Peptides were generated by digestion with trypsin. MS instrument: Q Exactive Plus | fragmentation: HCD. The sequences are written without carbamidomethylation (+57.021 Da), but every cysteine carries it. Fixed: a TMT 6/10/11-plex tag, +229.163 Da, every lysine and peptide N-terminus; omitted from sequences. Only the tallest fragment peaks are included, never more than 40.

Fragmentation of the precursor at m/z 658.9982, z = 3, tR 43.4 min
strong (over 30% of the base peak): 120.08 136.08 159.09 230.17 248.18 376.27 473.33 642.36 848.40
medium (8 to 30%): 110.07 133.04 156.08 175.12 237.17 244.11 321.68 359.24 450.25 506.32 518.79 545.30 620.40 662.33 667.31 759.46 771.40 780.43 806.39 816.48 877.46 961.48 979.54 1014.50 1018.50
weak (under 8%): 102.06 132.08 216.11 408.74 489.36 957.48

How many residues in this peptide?
The peptide is 16 residues long.

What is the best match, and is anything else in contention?
GYPDADLGWEPGEALR 0.99

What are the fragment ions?
102.06 [imm E], 136.08 [imm Y], 159.09 [imm W], 175.12 [y1], 216.11 [internal GW-CO], 230.17 [intact tag], 244.11 [internal GW], 321.68 [y6^2], 359.24 [y3], 450.25 [b2], 545.30 [y5], 642.36 [y6], 662.33 [b4], 771.40 [y7], 848.40 [b6], 957.48 [y8], 961.48 [b7], 1014.50 [y9], 1018.50 [b8]

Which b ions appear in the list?
b2, b4, b6, b7 and b8.

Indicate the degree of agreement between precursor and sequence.
Theory gives m/z 658.9968; the error is then +2.1 ppm.